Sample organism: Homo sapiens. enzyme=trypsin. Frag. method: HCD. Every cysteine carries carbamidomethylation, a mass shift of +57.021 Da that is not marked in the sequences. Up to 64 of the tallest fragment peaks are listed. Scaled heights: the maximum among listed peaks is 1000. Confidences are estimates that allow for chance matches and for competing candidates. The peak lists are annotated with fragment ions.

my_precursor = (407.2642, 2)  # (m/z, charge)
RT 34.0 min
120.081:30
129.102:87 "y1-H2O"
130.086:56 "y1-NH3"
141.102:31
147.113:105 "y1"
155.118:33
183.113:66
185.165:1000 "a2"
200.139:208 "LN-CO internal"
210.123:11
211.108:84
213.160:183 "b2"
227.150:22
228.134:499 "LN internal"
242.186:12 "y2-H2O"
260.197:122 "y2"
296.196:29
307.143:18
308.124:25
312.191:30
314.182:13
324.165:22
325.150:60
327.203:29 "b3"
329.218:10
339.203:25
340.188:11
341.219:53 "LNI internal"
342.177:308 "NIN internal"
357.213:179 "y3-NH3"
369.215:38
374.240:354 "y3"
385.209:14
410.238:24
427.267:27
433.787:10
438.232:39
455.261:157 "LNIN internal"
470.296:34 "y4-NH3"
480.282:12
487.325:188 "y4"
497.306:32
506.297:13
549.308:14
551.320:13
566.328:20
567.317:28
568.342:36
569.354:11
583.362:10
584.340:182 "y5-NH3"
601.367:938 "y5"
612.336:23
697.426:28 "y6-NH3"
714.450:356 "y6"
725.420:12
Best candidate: VLNINLK (confidence 0.75); else VININLK (confidence 0.25)
The I/L forms fit the peaks equally well.